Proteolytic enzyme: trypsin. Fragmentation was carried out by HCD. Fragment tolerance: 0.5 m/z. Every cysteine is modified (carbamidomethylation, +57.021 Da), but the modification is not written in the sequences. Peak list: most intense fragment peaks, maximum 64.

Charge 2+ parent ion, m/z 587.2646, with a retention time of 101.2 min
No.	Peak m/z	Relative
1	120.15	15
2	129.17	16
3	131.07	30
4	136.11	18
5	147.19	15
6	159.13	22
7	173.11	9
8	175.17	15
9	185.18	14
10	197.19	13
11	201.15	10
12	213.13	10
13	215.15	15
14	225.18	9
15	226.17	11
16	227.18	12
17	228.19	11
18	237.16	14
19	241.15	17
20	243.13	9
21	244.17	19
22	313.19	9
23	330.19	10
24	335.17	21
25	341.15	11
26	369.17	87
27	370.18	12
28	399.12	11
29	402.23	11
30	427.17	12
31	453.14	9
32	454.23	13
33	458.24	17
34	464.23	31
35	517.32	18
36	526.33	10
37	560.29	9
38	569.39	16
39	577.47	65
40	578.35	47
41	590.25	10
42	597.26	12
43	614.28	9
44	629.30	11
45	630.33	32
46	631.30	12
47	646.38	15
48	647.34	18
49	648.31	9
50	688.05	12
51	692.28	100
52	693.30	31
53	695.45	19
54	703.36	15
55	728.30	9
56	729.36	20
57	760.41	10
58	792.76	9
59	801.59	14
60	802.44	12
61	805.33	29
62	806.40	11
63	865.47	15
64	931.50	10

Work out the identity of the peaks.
{"175.17": "y1 +R", "335.17": "y2 +C", "464.23": "y3 +E", "577.47": "y4 +L", "692.28": "y5 +D", "805.33": "y6 +I", "241.15": "b2 +[-17.0265]-QE", "369.17": "b3 +Q", "597.26": "b5 +ID", "560.29": "y4-NH3", "213.13": "a2", "341.15": "a3", "370.18": "b3 isotope", "693.30": "y5 isotope", "806.40": "y6 isotope"}

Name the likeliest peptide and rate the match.
* [-17.0265]-QEQIDLECR (confidence 0.99)

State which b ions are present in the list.
b2, b3 and b5.

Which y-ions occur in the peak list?
y1, y2, y3, y4, y5 and y6.

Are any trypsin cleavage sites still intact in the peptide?
Missed sites: 0.

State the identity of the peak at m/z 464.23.
That peak, m/z 464.23, is y3: the last 3 residues (ECR), charge 1+.